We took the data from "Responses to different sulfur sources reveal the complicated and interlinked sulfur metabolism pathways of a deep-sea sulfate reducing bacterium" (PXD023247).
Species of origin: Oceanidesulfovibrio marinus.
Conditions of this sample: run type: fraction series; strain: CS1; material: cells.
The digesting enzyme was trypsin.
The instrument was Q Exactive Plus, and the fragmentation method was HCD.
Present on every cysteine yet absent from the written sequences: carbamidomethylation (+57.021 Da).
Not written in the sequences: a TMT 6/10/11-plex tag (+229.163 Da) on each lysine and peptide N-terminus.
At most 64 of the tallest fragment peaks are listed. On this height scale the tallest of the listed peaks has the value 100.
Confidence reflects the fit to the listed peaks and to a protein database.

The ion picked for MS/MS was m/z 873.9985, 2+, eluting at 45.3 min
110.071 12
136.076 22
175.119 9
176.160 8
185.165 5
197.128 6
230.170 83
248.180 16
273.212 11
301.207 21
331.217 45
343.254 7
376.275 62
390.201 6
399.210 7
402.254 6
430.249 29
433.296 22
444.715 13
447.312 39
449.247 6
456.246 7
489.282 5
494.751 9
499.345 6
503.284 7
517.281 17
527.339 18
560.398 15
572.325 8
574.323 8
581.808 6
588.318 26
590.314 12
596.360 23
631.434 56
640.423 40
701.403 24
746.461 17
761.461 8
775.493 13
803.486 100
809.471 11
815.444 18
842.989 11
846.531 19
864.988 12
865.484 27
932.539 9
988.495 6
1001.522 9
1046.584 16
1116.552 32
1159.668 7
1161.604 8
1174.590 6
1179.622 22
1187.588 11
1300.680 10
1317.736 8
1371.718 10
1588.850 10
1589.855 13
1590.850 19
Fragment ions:
376.275,y1 +K
447.312,y2 +A
560.398,y3 +L
631.434,y4 +A
746.461,y5 +D
932.539,y6 +W
1046.584,y7 +N
1159.668,y8 +L
1317.736,y10 +SA
301.207,b1 +A
430.249,b2 +E
517.281,b3 +S
588.318,b4 +A
701.403,b5 +L
815.444,b6 +N
1001.522,b7 +W
1116.552,b8 +D
1187.588,b9 +A
1300.680,b10 +L
1371.718,b11 +A
273.212,a1
402.254,a2
489.282,a3
864.988,p-H2O²⁺
865.484,p-NH3²⁺
230.170,intact tag
Best match: AESALNWDALAK
Estimated probability: 99%
Theoretical neutral mass: 1745.9718 Da
Error: +6.1 ppm
Bonds covered: 11 of 11
Source protein: uroporphyrinogen-III C-methyltransferase (cobA, A0ABX6NLR4)
Taxon: Oceanidesulfovibrio marinus
Neutral mass: 1745.982 Da
Stretches of unproven order: none